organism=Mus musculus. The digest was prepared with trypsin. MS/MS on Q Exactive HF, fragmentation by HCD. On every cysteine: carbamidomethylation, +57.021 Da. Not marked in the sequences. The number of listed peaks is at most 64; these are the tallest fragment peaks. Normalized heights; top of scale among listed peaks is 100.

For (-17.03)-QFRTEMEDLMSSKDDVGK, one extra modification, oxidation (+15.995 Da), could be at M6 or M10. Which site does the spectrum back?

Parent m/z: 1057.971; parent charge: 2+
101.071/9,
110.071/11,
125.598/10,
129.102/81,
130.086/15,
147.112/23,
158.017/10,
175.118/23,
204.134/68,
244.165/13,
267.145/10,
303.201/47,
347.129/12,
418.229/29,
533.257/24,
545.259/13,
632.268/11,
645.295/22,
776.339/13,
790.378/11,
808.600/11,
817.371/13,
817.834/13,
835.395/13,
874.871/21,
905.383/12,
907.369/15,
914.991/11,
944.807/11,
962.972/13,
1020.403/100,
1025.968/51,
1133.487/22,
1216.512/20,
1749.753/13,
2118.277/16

Evidence: b6 at 776.339, b8 at 1020.403 and b9 at 1133.487. Fits M10. Does not fit M6. (-17.03)-QFRTEMEDLM(+15.99)SSKDDVGK, modified at M10.

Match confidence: 0.99
Fragment matches: 147.112 y1; 204.134 y2; 303.201 y3; 418.229 y4; 533.257 y5; 645.295 b5; 776.339 b6; 905.383 b7; 1020.403 b8; 1133.487 b9; 129.102 y1-H2O; 130.086 y1-NH3; 1025.968 prec-CH4SO^2+; 101.071 Q immonium